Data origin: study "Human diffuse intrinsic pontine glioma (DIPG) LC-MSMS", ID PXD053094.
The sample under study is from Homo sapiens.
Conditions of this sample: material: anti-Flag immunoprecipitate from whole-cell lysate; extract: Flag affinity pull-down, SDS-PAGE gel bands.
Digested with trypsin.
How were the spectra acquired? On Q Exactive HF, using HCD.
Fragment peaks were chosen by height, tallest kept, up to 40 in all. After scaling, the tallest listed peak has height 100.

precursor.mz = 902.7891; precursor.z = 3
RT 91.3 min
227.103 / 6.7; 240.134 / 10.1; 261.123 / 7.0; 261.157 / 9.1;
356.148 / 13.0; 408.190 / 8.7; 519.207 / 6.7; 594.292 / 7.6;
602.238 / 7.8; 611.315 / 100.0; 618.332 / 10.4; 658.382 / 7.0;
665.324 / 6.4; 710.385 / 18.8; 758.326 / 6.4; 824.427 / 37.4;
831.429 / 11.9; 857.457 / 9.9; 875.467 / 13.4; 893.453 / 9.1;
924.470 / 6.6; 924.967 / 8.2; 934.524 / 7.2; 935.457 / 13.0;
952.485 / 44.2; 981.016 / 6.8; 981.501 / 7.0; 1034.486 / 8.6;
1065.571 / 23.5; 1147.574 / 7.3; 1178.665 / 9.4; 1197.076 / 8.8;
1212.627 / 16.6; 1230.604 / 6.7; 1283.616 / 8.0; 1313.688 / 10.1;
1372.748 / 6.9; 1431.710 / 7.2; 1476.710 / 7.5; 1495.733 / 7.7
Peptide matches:
1. EKPYFPIPEEYTFIQNVPLED[-18.0106]R, long shot, 25%
2. EKPYFPIPEEYTFIQNVPLE[-18.0106]DR, long shot, 10%
Neutral mass: 2705.345 Da
Identified fragments for the leading candidate: 227.103 (internal PE); 240.134 (b2-H2O); 261.123 (internal PY); 356.148 (internal PEE); 408.190 (internal PYF); 519.207 (internal PEEY); 594.292 (y5-NH3); 611.315 (y5); 618.332 (internal PYFPI); 665.324 (b5); 710.385 (y6); 824.427 (y7); 857.457 (b7-H2O); 875.467 (b7); 935.457 (y8-NH3); 952.485 (y8); 1065.571 (y9); 1212.627 (y10); 1230.604 (b10); 1313.688 (y11); 1476.710 (b12-H2O)